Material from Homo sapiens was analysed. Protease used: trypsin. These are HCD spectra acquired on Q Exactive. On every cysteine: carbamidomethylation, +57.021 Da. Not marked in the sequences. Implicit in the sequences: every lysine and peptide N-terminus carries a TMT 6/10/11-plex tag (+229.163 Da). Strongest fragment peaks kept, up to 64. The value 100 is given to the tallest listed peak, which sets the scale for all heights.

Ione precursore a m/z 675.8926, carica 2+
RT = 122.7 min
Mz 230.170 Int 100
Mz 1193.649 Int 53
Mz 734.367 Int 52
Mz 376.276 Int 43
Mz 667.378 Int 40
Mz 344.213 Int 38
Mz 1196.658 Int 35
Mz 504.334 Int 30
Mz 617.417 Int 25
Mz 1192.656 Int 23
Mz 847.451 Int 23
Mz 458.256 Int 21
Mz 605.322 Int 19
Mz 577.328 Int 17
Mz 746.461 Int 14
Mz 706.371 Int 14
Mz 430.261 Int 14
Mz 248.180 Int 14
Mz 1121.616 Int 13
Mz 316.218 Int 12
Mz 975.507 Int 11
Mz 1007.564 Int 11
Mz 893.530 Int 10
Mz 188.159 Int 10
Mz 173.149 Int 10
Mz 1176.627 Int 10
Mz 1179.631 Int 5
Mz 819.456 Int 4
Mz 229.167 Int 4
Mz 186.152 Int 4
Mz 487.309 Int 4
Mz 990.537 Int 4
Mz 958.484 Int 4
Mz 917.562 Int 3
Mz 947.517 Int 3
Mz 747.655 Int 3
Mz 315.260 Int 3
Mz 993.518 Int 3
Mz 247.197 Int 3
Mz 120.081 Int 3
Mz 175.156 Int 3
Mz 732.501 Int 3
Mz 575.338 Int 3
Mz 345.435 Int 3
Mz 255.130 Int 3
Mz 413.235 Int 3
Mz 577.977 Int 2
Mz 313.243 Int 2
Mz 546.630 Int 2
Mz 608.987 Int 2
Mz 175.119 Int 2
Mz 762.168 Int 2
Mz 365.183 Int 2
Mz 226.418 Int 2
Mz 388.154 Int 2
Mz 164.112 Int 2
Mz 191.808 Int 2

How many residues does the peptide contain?
Number of residues: 7.

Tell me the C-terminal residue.
Lysine, i.e. K.

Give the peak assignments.
120.081 is immonium F; 230.170 is intact tag; 316.218 is a1; 344.213 is b1; 376.276 is y1; 430.261 is a2; 458.256 is b2; 487.309 is y2-NH3; 504.334 is y2; 577.328 is a3; 605.322 is b3; 617.417 is y3; 667.378 is prec-NH3^2; 706.371 is a4; 734.367 is b4; 746.461 is y4; 819.456 is a5; 847.451 is b5; 893.530 is y5; 947.517 is a6; 958.484 is b6-NH3; 975.507 is b6; 990.537 is y6-NH3; 1007.564 is y6

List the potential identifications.
NNFEIQK [0.99]

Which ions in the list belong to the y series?
y1, y2, y3, y4, y5 and y6.

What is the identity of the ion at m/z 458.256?
The peak at m/z 458.256 is b2: the first 2 residues (NN), charge 1+.

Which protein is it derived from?
2'-5'-oligoadenylate synthase 2 (OAS2, P29728), residues 116 to 122.

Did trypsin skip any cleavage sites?
Missed cleavages: none.